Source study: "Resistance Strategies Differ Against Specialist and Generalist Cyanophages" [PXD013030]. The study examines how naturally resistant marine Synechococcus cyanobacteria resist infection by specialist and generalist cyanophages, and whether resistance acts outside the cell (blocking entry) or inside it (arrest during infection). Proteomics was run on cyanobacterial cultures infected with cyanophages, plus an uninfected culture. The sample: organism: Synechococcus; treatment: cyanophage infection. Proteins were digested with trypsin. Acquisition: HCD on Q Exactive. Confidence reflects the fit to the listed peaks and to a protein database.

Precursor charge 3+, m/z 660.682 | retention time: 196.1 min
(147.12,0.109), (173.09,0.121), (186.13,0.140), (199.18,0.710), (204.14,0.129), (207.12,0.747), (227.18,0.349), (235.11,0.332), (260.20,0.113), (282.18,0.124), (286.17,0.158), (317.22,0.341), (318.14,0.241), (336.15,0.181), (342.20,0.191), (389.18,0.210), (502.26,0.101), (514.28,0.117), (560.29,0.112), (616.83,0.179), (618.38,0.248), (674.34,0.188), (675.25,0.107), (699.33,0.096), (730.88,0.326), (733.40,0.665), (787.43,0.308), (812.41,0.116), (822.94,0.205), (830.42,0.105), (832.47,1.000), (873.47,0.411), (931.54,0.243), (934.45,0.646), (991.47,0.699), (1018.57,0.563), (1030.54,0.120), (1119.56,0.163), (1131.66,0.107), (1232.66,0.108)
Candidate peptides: {"AYTALLDLKPGDEFEIK(cam)": "30%", "AYTALLDLK(cam)PGDEFEIK": "25%", "AYTALLDLKPGDEFE(cam)IK": "5%", "AYTALLDLKPGDE(cam)FEIK": "5%"}
The doubt is over which residue is modified.
Peak labels for the first candidate: y2 at 317.22 | y8 at 991.47 | y9 at 1119.56 | y9²⁺ at 560.29 | y10²⁺ at 616.83 | y11²⁺ at 674.34 | y12²⁺ at 730.88 | y13²⁺ at 787.43 | y14²⁺ at 822.94 | y15²⁺ at 873.47 | b2 at 235.11 | b3 at 336.15 | b3-H2O at 318.14 | b4-H2O at 389.18 | b5-H2O at 502.26 | internal-TAL at 286.17 | internal-LLD at 342.20